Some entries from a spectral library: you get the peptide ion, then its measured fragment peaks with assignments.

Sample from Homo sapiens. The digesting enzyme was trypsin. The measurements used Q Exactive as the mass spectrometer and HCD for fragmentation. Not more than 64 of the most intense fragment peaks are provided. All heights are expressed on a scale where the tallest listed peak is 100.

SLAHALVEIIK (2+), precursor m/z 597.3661
84.045 10 imm E-H2O
84.081 41 imm K-NH3
86.097 74 imm L/I
91.058 32
101.072 4
102.055 9 imm E
110.072 4 imm H
120.081 22
125.107 4
129.053 4
129.102 19 y1-H2O
130.086 10 y1-NH3
133.065 11
135.092 4
136.075 10
143.118 8
147.112 24 y1
149.023 15
152.118 100
167.056 17
173.129 5 a2
175.119 4
187.144 6
197.139 50
201.123 4 b2
213.159 4
227.175 4
229.119 4
244.166 10 a3
260.197 13 y2
283.143 9
286.176 9
287.006 4
291.145 13
299.061 5
301.059 11
301.141 11
305.018 9
308.170 19
309.203 11
328.113 5
342.202 9 internal-LVE
355.066 5
357.066 16
359.066 5
362.062 9
373.280 11 y3
397.210 4
409.219 5 b4
413.239 5 internal-ALVE
435.273 10
453.344 9
496.277 10
502.321 15 y4
514.287 5
557.326 5
566.842 4
580.406 4
601.391 11 y5
714.477 5 y6
736.359 23
785.512 5 y7
886.556 25
997.583 4
Estimated confidence: near certain

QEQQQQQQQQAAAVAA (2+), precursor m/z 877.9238
143.118 15 internal-AV-CO
146.093 11
161.093 23 y2
171.113 29 internal-AV
214.118 10 internal-AAA
239.114 26
240.097 82 b2-H2O
241.082 10 b2-NH3
242.149 10 y3-H2O
257.125 100 internal-QQ
258.108 27 b2
271.141 11 internal-QAA
274.150 12
311.135 11
351.128 13
359.192 9
367.173 9
368.157 84 b3-H2O
369.137 46 b3-NH3
385.182 52 internal-QQQ
386.167 42 b3
439.192 10
456.219 9 internal-QQQA
462.162 11
479.187 33
495.229 11
496.217 66 b4-H2O
497.201 46 b4-NH3
504.730 10
505.217 14
513.244 51 internal-QQQQ
513.732 11
514.227 54 b4
560.746 10
567.250 11
568.755 11
569.250 11
577.764 32
607.250 25
624.274 63 b5-H2O
625.265 70 b5-NH3
632.789 26
633.283 38
641.300 33
641.792 42
642.292 98 b5
660.292 24
668.302 40
668.802 55
677.311 73
677.810 95
724.222 13
736.287 10
750.513 11
752.333 38 b6-H2O
753.320 39 b6-NH3
770.346 40 b6
880.395 11 b7-H2O
881.380 39 b7-NH3
898.400 37 b7
1009.428 14 b8-NH3
1026.456 22 b8
1137.500 14 b9-NH3
1154.523 25 b9
Estimated confidence: near certain